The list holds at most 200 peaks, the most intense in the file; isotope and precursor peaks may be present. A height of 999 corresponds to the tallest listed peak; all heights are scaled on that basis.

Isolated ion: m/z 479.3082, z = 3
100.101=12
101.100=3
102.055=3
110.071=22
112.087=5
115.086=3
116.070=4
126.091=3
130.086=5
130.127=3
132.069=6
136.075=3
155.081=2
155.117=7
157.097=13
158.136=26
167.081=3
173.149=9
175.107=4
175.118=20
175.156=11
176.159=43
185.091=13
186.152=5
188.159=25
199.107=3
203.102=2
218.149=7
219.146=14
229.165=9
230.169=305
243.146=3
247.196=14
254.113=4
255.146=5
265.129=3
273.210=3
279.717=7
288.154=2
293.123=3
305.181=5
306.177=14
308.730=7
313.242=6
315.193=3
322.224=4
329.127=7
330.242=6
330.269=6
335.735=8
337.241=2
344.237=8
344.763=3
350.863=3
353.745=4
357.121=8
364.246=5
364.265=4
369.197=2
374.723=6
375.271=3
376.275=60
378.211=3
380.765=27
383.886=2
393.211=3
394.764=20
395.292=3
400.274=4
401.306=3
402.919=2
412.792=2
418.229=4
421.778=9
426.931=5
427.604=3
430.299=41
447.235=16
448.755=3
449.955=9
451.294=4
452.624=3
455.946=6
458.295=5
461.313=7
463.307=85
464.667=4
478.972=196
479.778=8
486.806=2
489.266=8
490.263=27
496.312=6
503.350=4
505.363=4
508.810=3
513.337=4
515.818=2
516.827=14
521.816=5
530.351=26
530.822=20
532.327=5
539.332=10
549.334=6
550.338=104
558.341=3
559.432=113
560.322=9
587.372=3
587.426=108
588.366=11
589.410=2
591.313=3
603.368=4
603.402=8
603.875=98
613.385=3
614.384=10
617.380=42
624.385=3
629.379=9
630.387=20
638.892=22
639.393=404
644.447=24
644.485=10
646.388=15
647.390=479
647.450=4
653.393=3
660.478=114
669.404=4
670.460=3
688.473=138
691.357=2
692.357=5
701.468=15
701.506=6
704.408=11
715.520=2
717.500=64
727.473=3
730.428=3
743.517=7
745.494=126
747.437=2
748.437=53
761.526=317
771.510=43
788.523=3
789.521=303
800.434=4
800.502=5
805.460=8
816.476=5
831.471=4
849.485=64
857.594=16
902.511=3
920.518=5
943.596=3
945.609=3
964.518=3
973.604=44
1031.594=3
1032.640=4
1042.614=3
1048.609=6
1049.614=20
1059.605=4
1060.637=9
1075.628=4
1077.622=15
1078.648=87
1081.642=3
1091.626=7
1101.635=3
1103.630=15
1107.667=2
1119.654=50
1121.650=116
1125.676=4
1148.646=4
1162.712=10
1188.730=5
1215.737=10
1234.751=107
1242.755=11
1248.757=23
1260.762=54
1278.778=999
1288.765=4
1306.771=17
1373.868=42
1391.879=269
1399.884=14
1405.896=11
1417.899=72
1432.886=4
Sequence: (+229.16)-K(+229.16)TTPSSK(+229.16) (99%)
Modifications: a TMT 6/10/11-plex tag on the N-terminus, a TMT 6/10/11-plex tag on K1 and a TMT 6/10/11-plex tag on K7
Precursor mass error: +0.9 ppm
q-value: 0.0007
Measured neutral mass: 1434.903 Da
Order taken from the database: none
Fragment assignments:
376.275,y1 +K(+229.16)
463.307,y2 +S
550.338,y3 +S
647.390,y4 +P
748.437,y5 +T
374.723,y5^2
849.485,y6 +T
587.426,b1 +(+229.16)-K(+229.16)
688.473,b2 +T
789.521,b3 +T
973.604,b5 +PS
1060.637,b6 +S
530.822,b6^2
532.327,y3-H2O
629.379,y4-H2O
315.193,y4-H2O^2
730.428,y5-H2O
831.471,y6-H2O
670.460,b2-H2O
335.735,b2-H2O^2
771.510,b3-H2O
521.816,b6-H2O^2
559.432,a1
660.478,a2
761.526,a3
945.609,a5
1032.640,a6
230.169,whole tag

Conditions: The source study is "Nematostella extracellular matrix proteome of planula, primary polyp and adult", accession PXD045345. The sample analysed here came from Nematostella vectensis. Recorded for this sample: material: decellularized mesoglea (extracellular matrix). Digestion protease: trypsin. Which instrument? Q Exactive.